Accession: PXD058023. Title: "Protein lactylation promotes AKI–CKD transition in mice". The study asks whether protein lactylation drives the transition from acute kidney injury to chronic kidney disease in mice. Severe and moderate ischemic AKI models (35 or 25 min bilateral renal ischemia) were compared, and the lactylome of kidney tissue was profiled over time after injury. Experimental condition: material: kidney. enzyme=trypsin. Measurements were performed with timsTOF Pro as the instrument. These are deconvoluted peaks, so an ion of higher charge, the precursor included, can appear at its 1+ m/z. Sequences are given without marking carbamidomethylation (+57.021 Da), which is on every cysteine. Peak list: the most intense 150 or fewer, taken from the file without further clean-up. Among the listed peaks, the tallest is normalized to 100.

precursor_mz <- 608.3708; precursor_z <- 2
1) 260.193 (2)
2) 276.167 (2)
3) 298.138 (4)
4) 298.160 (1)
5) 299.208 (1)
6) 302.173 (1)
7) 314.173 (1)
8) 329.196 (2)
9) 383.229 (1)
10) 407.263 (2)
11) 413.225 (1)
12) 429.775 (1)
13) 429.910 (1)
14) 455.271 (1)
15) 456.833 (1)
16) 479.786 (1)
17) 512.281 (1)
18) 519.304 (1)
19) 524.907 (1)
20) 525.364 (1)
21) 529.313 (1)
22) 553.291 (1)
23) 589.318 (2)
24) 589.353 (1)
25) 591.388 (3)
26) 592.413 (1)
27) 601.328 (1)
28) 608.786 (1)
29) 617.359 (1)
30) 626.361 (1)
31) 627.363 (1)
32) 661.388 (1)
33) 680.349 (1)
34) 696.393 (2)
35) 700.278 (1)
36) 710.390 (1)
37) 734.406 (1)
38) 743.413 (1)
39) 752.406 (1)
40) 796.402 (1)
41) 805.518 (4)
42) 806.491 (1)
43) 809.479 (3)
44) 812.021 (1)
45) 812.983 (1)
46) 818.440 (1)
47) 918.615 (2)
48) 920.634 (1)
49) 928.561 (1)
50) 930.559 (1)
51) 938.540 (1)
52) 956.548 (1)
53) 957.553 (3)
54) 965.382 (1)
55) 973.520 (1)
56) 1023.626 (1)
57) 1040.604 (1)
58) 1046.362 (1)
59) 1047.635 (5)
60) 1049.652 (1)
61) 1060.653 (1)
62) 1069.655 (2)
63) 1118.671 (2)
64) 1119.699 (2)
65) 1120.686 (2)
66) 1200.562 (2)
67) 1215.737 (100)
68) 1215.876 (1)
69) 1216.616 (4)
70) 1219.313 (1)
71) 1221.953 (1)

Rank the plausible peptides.
PAELK[hydroxyisobutyryl]AIFLK
Assignment confidence: highly likely, 90%

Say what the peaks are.
260.19 = y2+, 298.14 = b3+, 407.26 = y3+, 591.39 = y5+, 696.39 = b6+, 805.52 = y6+, 809.48 = b7+, 918.62 = y7+, 938.54 = b8-H2O+, 956.55 = b8+, 1047.64 = y8+, 1118.67 = y9+, 1215.74 = p+

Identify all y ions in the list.
y2, y3, y5, y6, y7, y8 and y9.

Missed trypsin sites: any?
None.

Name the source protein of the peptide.
Electrogenic aspartate/glutamate antiporter SLC25A13, mitochondrial (Slc25a13, Q9QXX4), residues 14 to 23.